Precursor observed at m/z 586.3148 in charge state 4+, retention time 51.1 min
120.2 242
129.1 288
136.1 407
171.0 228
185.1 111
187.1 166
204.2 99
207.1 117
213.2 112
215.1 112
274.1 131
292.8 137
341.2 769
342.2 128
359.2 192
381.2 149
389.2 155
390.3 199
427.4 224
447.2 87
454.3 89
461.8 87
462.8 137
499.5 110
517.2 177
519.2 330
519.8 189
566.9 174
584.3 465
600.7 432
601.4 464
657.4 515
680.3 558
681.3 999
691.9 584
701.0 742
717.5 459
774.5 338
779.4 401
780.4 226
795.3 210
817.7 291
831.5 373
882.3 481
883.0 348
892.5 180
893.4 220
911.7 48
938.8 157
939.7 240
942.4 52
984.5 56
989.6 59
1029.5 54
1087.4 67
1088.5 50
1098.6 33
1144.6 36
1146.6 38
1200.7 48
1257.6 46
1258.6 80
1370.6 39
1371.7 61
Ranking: {"RRSLPAGDALYLSFNPPQPSR": "firm, 99%"}
Mods: none; Calculated mass: 2341.2291 Da; Precursor error: +0.4 ppm; Protein: Rho guanine nucleotide exchange factor 2 (Arhgef2, Q60875); Residues: 883-903; Organism: Mus musculus; Neutral mass: 2341.230 Da; Order taken from the database: R1-D8, N15-P16, P17-Q18, P19-R21
Ion assignments:
120.2 242 immonium F
129.1 288 a1
136.1 407 immonium Y
171.0 228 n/a
185.1 111 n/a
187.1 166 n/a
204.2 99 n/a
207.1 117 n/a
213.2 112 n/a
215.1 112 n/a
274.1 131 n/a
292.8 137 y5²⁺
341.2 769 b6²⁺ or y6²⁺
342.2 128 n/a
359.2 192 y3
381.2 149 n/a
389.2 155 n/a
390.3 199 n/a
427.4 224 b8²⁺
447.2 87 n/a
454.3 89 n/a
461.8 87 n/a
462.8 137 b9²⁺
499.5 110 n/a
517.2 177 n/a
519.2 330 b10²⁺
519.8 189 n/a
566.9 174 n/a
584.3 465 y5
600.7 432 b11²⁺
601.4 464 n/a
657.4 515 b12²⁺
680.3 558 n/a
681.3 999 y6 or b6
691.9 584 b13-H2O²⁺
701.0 742 b13²⁺
717.5 459 n/a
774.5 338 b14²⁺
779.4 401 n/a
780.4 226 n/a
795.3 210 y7
817.7 291 n/a
831.5 373 y15²⁺ or b15²⁺
882.3 481 n/a
883.0 348 n/a
892.5 180 n/a
893.4 220 n/a
911.7 48 n/a
938.8 157 n/a
939.7 240 n/a
942.4 52 y8
984.5 56 n/a
989.6 59 n/a
1029.5 54 y9
1087.4 67 n/a
1088.5 50 n/a
1098.6 33 n/a
1144.6 36 n/a
1146.6 38 n/a
1200.7 48 b11
1257.6 46 n/a
1258.6 80 n/a
1370.6 39 n/a
1371.7 61 n/a

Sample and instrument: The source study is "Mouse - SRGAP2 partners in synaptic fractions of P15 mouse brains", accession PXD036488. The sample derives from Mus musculus. The sample: strain: Swiss; material: brain synaptic membrane fraction; time: postnatal day 15; extract: co-immunoprecipitation, on-bead tryptic digest. The peptides result from digestion with trypsin. The measurements used Orbitrap Fusion as the mass spectrometer and HCD for fragmentation. MS2 resolution: low (0.5 m/z tolerance).